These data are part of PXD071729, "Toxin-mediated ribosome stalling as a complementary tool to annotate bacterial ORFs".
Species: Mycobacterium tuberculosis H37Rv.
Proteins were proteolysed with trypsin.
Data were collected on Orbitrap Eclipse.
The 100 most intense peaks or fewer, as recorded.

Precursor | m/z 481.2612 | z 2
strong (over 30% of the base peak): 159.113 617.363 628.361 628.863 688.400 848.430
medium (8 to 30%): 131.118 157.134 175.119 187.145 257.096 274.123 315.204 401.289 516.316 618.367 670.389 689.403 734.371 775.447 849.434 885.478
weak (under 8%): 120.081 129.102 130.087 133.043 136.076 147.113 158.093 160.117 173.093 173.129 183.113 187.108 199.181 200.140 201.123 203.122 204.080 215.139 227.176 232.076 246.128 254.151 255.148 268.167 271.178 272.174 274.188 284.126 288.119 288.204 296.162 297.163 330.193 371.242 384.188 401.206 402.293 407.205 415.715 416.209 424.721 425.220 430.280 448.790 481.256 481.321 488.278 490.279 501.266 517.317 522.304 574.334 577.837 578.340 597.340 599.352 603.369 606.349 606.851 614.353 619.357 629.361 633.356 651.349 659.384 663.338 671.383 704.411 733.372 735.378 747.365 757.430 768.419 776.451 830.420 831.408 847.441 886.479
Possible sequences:
- LC[+57.0215]ATDLLR (very strong, 99%)
Chemical formula: C40H72N12O13S; Theoretical neutral mass: 960.5063 Da; Matched intensity: 47%; Bonds covered: 7 of 7; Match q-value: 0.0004; Protein: Sensor histidine kinase PdtaS (pdtaS, P9WGL5); Protein positions: 148-155
Peak labels: Imm-C(cam) 133.043 | y1-NH3 158.093 | int AT 173.093 | y1 175.119 | int LL-CO 199.181 | int C[+57.0215]A-CO 204.080 | int LL 227.176 | int C[+57.0215]A 232.076 | a2 246.128 | y2-NH3 271.178 | b2 274.123 | int ATD 288.119 | y2 288.204 | int ATDL 401.206 | y3 401.289 | y3+i 402.293 | y7-H2O²⁺ 415.715 | y7-NH3²⁺ 416.209 | y7²⁺ 424.721 | y7²⁺+i 425.220 | y4 516.316 | y4+i 517.317 | y5-H2O 599.352 | y5 617.363 | y5+i 618.367 | y6-H2O 670.389 | y6 688.400 | y6+i 689.403 | y7-H2O 830.420 | y7-NH3 831.408 | y7 848.430 | y7+i 849.434